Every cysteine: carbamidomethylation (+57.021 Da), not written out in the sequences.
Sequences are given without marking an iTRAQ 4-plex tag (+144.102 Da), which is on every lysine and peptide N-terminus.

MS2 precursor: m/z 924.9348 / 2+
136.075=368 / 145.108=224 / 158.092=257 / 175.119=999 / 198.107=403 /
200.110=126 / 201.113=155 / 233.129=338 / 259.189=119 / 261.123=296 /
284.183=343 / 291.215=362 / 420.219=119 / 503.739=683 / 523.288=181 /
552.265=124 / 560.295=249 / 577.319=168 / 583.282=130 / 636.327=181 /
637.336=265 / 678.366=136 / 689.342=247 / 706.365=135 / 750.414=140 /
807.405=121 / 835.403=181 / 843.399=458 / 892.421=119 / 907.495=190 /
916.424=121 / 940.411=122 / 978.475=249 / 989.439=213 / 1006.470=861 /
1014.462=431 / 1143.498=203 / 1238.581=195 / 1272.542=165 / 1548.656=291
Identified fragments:
y1 175.12
b7 1006.47
b7++ 503.74
y7 843.40
y9 1014.46
immonium Y 136.08
int(PY-CO) 233.13
int(PY) 261.12
y13 1548.66
y1-NH3 158.09
b3-NH3 560.30
a7 978.48
b4-NH3 689.34
tag ion 145.11
b7-NH3 989.44
y10 1143.50
b5 835.40
b3 577.32
y11 1272.54
a4 678.37
b4 706.37
y5 583.28
b8++ 552.27
y8-NH3 940.41
parent-NH3++ 916.42
a5 807.41
b6 892.42
y4 420.22
Candidate: RFEEEGNPYYSSAR
Confidence: near certain, 99%
PTMs: only the fixed ones; Molecular formula: C78[13C]3H117N22[15N]O27; Monoisotopic mass: 1847.8560 Da; Mass error: -0.5 ppm; Measured neutral mass: 1847.855 Da

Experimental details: The origin of the sample is Mus musculus. Conditions of this sample: material: sperm; itraq mix: Cmtm4 knockout and wild type. Proteins were subjected to digestion with trypsin. Measured on Q Exactive.